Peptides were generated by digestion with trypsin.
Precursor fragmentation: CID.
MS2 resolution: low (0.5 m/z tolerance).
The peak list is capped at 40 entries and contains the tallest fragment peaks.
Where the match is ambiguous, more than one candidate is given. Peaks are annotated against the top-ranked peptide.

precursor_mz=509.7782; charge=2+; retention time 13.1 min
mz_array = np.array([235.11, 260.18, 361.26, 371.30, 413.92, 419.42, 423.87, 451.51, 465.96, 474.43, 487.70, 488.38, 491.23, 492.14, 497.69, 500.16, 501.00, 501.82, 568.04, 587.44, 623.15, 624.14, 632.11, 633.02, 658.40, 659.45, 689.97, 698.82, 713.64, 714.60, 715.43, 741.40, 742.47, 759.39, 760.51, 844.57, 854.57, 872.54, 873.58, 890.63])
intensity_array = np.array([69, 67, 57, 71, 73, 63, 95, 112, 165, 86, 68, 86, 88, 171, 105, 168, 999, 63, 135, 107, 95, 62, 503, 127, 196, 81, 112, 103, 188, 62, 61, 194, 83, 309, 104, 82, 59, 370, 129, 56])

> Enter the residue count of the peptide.
Its length is 9 residues.

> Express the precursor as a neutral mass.
Mass (neutral) 1017.542 Da, computed as (m/z − 1.00728) × 2.

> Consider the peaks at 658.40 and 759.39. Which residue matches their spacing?
Here the gap is 100.99, a match for threonine (T) with its residue mass of 101.05.

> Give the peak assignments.
y2 260.18 | y3 361.26 | b4 488.38 | b5 587.44 | b6 658.40 | b7 759.39 | b8 872.54 | b7-H2O 741.40 | b8-H2O 854.57 | y8-H2O or a8 844.57 | p-H2O²⁺ 501.00 | b6+i 659.45 | b7-H2O+i 742.47 | b7+i 760.51 | b8+i 873.58

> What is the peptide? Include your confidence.
RDESVATLK
Match confidence: very strong